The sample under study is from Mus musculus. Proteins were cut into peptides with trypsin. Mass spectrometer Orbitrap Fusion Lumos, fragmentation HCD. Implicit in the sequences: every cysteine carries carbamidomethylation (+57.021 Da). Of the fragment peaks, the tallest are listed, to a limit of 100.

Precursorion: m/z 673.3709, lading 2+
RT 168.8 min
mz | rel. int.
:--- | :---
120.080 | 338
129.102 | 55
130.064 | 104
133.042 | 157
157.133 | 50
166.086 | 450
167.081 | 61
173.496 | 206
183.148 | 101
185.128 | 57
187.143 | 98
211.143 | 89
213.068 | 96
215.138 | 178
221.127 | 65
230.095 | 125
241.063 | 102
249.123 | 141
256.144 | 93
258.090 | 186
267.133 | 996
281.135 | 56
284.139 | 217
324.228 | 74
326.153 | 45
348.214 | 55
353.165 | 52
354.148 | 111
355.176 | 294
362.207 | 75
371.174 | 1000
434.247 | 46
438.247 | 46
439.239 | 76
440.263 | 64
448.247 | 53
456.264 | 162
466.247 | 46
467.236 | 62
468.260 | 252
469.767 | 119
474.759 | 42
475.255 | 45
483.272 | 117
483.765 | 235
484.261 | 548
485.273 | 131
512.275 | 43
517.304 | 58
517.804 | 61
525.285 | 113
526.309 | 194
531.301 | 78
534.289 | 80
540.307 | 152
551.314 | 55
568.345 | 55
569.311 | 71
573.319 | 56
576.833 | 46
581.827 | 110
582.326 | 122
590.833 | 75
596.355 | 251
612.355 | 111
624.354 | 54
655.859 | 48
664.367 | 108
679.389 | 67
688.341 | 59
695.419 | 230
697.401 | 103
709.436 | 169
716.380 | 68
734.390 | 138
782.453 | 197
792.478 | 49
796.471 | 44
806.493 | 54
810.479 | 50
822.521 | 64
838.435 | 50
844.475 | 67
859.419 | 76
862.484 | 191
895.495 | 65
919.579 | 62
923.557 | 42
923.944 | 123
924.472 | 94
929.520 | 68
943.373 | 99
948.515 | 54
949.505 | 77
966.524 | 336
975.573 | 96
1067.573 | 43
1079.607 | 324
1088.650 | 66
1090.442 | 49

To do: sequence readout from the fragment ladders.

The precursor m/z of 673.3709 at charge 2+ translates to a neutral mass of 1344.727 Da.

y ions: C-terminus first, starting mass water plus a proton (19.018):
y1 166.086: +147.068 = F
y2 267.133: +101.047 = T
y? 734.390: +467.257 = a gap, not read here
y? 862.484: +128.094 = K
y? 975.573: +113.089 = L/I
y? 1088.650: +113.077 = L/I
Between the last y ion and the whole peptide (MH+): 257.08 = a gap (could be C(+57.02) + P, or E + Q, in either order)

b ions: N-terminus first, starting mass one proton (1.007):
b2 258.090: +257.083 = a gap (could be C(+57.02) + P, or E + Q, in either order)
b3 371.174: +113.084 = L/I
b4 484.261: +113.087 = L/I
b5 612.355: +128.094 = K
b7 895.495: +283.140 = a gap (could be P + W, in either order)
b8 966.524: +71.029 = A
b9 1079.607: +113.083 = L/I
Last b ion to whole peptide (MH+, less water): 248.12 = a gap (could be F + T, in either order)

From these steps alone: (257.083 Da)LLK(283.140 Da)ALTF. Any L could be I.

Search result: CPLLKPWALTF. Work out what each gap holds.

257.083 = C[Carbamidomethyl]P (calculated 257.083)
283.140 = PW (calculated 283.132)
Calculated mass 1344.726 Da; observed 1344.727 Da.

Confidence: 0.99
Peak labels: 166.086 -> y1, 267.133 -> y2, 734.390 -> y6, 862.484 -> y7, 975.573 -> y8, 1088.650 -> y9, 258.090 -> b2, 371.174 -> b3, 484.261 -> b4, 612.355 -> b5, 895.495 -> b7, 448.247 -> b7 2+, 966.524 -> b8, 483.765 -> b8 2+, 1079.607 -> b9, 540.307 -> b9 2+, 590.833 -> b10 2+, 249.123 -> y2-H2O, 362.207 -> y3-H2O, 716.380 -> y6-H2O, 844.475 -> y7-H2O, 353.165 -> b3-H2O, 466.247 -> b4-H2O, 439.239 -> b7-H2O 2+, 948.515 -> b8-H2O, 949.505 -> b8-NH3, 474.759 -> b8-H2O 2+, 475.255 -> b8-NH3 2+, 531.301 -> b9-H2O 2+, 581.827 -> b10-H2O 2+, 582.326 -> b10-NH3 2+, 133.042 -> a1, 230.095 -> a2, 456.264 -> a4, 664.367 -> parent-H2O 2+, 157.133 -> internal-AL-CO, 183.148 -> internal-PL-CO, 185.128 -> internal-AL, 187.143 -> internal-LT-CO, 211.143 -> internal-PL, 215.138 -> internal-LT, 256.144 -> internal-PW-CO, 284.139 -> internal-PW, 324.228 -> internal-PLL, 355.176 -> internal-PWA, 468.260 -> internal-PWAL, 483.272 -> internal-KPWA, 569.311 -> internal-PWALT, 120.080 -> Imm-F